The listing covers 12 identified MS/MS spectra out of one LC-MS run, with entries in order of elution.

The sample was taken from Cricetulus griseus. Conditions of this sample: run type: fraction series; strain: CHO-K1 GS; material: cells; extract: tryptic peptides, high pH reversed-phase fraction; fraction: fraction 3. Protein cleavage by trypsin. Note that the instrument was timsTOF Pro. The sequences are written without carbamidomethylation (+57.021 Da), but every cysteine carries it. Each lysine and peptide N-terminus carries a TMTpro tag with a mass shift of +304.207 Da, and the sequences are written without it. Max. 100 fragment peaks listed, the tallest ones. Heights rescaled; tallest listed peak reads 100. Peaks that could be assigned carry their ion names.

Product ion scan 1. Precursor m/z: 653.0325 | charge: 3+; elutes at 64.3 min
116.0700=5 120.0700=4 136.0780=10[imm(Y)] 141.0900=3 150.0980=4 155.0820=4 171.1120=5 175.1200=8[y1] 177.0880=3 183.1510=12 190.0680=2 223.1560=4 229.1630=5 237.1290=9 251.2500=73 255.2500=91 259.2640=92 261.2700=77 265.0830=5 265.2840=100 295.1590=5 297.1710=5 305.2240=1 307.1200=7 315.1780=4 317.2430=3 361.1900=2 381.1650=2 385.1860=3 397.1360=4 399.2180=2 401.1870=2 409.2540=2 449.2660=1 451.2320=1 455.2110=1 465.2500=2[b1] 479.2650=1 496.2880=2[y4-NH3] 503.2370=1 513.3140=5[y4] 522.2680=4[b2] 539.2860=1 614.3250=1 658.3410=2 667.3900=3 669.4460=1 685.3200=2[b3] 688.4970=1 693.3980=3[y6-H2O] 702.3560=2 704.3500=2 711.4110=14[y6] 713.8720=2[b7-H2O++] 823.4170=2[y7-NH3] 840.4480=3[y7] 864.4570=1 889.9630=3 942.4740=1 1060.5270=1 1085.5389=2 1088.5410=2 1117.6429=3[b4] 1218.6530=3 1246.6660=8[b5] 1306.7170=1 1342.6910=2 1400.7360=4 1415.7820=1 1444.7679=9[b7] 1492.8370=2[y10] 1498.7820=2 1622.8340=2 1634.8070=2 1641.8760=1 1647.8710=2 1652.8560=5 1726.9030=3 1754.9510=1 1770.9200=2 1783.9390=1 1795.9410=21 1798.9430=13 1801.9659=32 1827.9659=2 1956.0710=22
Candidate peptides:
1. CGYKEPTPIQR - 0.90
Calculated mass: 1956.0748 Da
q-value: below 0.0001

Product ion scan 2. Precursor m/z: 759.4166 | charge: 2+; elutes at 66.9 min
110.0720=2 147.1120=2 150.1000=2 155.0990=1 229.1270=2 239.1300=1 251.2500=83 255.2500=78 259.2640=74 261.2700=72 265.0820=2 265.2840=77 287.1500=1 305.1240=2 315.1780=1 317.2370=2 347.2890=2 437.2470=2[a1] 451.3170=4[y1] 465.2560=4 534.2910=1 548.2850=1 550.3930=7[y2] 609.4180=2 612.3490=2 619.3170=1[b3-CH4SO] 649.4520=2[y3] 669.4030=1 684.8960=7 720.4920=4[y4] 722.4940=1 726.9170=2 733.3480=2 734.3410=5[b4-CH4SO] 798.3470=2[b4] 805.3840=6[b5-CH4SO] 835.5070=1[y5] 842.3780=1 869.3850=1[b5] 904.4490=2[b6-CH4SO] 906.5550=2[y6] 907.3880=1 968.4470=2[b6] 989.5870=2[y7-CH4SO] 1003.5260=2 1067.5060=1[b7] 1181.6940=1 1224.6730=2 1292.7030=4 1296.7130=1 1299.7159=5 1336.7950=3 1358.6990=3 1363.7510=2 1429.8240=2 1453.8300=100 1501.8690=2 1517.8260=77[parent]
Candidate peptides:
1. CM[Oxidation]ADAVVK - 0.90
Calculated mass: 1516.8239 Da
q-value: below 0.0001

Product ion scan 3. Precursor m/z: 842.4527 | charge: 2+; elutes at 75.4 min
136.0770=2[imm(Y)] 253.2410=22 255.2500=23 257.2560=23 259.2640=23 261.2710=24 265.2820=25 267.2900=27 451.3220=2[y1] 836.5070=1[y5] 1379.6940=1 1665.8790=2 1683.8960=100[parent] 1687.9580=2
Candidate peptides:
1. CGYYNTAVK - 0.90
Calculated mass: 1682.8947 Da
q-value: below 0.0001

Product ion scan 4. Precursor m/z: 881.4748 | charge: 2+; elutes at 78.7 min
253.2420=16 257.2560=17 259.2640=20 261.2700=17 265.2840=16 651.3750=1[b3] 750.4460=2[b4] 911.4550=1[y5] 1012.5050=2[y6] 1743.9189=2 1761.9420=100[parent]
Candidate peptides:
1. AQFVTCGQDK - 0.90
Calculated mass: 1760.9377 Da
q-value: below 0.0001

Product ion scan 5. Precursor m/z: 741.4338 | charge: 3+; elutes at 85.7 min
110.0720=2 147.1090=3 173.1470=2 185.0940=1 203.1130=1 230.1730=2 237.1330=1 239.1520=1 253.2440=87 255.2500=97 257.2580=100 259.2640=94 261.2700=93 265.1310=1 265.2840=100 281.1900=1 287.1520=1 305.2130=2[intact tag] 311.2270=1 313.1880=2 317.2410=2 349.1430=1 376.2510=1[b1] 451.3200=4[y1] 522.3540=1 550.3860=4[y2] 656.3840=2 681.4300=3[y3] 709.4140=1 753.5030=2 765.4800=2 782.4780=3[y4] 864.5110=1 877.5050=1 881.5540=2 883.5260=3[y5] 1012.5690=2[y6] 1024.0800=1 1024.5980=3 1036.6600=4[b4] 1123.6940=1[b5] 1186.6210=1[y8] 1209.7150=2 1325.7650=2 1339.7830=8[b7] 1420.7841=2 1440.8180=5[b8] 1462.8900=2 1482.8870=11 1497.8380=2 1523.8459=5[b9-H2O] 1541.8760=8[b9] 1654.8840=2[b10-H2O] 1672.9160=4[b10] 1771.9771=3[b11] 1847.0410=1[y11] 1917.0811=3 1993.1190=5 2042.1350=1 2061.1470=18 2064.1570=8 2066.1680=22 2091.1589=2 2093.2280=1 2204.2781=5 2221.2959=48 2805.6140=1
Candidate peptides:
1. AKLDSSETTMVK - 0.90
Calculated mass: 2221.2810 Da
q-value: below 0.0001

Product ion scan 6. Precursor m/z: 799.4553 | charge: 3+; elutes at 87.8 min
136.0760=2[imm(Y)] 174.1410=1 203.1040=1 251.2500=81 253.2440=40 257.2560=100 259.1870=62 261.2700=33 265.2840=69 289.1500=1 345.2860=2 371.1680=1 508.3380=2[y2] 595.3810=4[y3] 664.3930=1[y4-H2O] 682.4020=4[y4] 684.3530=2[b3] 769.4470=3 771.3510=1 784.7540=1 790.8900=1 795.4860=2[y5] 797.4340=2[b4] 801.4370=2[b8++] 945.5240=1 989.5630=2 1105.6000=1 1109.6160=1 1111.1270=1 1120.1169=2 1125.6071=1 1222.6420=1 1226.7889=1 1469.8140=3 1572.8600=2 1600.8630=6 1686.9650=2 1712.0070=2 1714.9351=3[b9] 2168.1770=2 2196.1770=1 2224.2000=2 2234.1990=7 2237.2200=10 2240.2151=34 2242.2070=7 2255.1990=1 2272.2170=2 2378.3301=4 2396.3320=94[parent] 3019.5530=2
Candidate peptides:
1. DTYIENEKLSSGK - 0.90
Calculated mass: 2395.3416 Da
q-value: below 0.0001

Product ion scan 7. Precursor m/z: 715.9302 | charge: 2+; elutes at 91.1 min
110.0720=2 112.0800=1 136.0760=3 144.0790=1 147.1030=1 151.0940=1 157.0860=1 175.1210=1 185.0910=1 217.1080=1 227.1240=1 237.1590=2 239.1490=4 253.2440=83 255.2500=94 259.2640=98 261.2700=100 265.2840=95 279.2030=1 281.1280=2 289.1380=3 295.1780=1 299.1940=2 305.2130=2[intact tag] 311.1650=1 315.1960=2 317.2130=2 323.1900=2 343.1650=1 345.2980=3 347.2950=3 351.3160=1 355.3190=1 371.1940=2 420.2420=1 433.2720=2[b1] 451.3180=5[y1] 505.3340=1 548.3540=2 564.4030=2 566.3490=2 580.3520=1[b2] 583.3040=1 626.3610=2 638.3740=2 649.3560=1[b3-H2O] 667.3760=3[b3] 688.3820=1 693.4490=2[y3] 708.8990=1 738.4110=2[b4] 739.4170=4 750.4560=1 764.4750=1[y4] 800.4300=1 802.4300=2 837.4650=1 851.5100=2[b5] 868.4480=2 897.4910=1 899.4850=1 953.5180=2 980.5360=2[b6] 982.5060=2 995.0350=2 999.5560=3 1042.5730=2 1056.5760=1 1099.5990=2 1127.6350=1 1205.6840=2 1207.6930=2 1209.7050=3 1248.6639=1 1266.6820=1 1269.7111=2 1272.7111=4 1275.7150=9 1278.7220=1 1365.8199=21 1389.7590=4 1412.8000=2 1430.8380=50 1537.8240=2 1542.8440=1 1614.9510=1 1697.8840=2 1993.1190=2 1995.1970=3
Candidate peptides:
1. QFSALEK - 0.90
Calculated mass: 1429.8426 Da
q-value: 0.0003

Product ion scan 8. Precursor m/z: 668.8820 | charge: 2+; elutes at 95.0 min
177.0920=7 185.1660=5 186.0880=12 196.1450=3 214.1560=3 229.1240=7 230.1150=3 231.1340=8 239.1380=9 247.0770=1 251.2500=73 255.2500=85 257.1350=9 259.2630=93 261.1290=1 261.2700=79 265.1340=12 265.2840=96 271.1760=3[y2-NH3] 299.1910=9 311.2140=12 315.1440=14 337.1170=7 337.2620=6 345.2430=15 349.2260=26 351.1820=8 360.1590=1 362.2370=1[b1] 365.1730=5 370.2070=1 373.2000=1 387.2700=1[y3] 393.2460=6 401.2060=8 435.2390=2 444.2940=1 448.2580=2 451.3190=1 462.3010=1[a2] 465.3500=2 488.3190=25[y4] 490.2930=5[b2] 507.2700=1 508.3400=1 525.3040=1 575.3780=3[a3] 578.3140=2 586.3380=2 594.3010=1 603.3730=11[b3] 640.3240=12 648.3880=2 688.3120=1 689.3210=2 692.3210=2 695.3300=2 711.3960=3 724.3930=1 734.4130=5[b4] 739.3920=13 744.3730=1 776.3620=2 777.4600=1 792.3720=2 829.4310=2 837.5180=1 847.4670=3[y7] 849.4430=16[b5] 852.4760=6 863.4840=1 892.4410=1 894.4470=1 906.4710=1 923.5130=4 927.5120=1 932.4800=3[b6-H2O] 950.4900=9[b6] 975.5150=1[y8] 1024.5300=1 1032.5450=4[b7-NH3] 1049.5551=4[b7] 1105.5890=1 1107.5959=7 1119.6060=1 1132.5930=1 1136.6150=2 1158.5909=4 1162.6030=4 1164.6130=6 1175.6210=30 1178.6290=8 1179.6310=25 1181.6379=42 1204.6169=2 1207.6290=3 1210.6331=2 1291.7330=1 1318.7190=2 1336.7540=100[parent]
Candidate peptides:
1. GQIMDTVIR - 0.90
Calculated mass: 1335.7505 Da
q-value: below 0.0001
Probable second peptide in the scan: GYDVIAQAQSGTGK (3+, m/z 668.37): 451.3190 y1; 508.3400 y2; 640.3240 b3; 739.3920 b4; 852.4760 b5; 923.5130 b6

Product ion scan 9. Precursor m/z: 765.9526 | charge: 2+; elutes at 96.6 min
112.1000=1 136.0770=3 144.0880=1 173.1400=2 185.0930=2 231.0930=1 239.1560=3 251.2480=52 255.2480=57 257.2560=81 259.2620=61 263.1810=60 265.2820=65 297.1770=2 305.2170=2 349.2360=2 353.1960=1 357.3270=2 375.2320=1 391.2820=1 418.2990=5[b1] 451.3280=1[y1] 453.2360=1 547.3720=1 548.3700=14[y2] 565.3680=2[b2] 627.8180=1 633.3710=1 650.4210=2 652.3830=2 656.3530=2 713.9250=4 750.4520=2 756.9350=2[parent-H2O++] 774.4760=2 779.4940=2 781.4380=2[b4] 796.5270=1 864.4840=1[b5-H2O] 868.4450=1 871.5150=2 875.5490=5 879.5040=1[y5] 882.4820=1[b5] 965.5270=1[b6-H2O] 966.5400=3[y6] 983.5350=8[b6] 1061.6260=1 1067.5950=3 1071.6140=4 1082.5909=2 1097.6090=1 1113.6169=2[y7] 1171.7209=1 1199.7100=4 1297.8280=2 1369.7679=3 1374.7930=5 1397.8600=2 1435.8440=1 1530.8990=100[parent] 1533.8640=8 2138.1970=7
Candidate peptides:
1. IFSETTPK - 0.90
Calculated mass: 1529.8950 Da
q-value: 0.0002

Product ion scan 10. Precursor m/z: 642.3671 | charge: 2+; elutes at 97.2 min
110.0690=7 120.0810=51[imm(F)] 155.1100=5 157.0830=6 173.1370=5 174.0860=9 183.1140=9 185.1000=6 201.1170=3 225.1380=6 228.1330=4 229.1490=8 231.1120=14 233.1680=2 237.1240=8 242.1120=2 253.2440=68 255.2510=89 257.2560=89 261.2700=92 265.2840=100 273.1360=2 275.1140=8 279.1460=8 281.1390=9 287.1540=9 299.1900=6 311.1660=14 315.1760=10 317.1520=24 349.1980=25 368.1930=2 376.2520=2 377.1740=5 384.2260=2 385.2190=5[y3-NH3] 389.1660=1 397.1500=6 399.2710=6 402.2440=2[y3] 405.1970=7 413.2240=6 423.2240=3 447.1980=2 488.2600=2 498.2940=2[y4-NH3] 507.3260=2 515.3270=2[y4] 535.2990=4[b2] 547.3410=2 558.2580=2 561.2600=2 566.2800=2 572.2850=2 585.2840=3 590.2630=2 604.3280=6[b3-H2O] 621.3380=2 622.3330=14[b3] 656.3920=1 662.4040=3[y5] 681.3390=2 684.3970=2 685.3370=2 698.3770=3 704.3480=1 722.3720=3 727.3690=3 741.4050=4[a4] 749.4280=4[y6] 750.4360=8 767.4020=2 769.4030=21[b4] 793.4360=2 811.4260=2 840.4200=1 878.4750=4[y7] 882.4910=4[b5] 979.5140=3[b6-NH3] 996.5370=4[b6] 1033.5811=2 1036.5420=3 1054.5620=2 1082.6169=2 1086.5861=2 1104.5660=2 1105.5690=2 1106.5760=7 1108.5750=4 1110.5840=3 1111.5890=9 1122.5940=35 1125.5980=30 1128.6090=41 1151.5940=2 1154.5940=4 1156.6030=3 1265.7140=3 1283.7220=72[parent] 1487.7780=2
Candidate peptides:
1. TESFINLR - 0.90
Calculated mass: 1282.7206 Da
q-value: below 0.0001

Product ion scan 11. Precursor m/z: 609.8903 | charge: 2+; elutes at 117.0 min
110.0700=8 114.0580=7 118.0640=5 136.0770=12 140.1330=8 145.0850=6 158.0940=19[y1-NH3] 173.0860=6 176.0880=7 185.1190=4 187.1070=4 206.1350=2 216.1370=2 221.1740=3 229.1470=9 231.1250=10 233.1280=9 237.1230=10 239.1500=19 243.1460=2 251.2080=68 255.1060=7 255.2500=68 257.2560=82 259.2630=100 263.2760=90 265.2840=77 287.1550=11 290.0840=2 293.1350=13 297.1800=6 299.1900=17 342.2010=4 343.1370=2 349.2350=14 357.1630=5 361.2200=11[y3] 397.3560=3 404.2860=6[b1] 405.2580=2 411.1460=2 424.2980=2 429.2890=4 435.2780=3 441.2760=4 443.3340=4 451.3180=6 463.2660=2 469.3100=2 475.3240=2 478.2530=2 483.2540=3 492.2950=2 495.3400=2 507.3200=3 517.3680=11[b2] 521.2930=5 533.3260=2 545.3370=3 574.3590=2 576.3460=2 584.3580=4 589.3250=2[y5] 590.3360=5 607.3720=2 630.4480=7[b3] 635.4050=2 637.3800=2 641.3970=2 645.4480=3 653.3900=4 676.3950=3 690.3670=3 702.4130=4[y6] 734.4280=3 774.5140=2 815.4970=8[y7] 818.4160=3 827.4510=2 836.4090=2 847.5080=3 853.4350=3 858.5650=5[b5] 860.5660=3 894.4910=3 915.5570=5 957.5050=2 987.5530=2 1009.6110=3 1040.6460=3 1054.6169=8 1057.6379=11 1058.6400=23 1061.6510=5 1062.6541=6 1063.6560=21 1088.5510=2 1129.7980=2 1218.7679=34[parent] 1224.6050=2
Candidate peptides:
1. VILLDVSR - 0.85
Calculated mass: 1217.7668 Da
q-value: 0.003

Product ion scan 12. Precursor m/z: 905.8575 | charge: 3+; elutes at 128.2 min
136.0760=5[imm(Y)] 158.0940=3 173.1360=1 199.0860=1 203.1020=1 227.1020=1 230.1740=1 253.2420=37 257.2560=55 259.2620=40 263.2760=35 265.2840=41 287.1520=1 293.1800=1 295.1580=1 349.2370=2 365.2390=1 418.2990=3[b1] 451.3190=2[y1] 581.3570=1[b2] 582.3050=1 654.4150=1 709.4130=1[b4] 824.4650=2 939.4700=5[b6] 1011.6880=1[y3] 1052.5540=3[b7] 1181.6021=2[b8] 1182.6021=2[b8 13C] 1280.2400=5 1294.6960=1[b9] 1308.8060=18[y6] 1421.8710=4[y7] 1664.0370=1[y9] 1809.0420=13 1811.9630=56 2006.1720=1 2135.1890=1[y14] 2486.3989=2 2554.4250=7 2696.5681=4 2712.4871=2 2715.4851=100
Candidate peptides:
1. IYGADDIELLPEAQKK - 0.90
Calculated mass: 2714.5676 Da
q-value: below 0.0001